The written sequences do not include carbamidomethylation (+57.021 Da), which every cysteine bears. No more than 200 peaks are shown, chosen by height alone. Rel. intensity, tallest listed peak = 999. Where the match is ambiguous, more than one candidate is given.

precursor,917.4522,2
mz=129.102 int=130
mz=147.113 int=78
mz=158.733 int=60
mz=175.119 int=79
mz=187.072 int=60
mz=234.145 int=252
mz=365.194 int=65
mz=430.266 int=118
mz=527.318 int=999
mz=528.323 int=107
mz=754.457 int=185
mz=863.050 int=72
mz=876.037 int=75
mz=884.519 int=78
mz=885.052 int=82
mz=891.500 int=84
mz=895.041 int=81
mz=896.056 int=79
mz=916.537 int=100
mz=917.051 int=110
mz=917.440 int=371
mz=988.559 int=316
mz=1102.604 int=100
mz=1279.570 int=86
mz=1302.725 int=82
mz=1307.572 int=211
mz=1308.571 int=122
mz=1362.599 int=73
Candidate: GEGGACSLNPHGGLPPVSK (confidence 99%)
Molecular formula: C77H124N24O26S | Error: +3.2 ppm | Explained intensity: 68% | Bonds covered: 10 of 18 | From protein: Uncharacterized protein (DPMN_131114, A0A9D4H414) | Protein's organism: Dreissena polymorpha
Peak annotations: y5 at 527.318, y10 at 988.559, y2 at 234.145, b14 at 1307.572, y8 at 754.457, y1-H2O at 129.102, b14+i at 1308.571, y4 at 430.266, y5+i at 528.323, y11 at 1102.604, y9 at 891.500, y13 at 1302.725, y1 at 147.113, int(HGGL) at 365.194, b2 at 187.072

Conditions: organism=Dreissena polymorpha. Protein cleavage by trypsin. Which instrument? Q Exactive HF.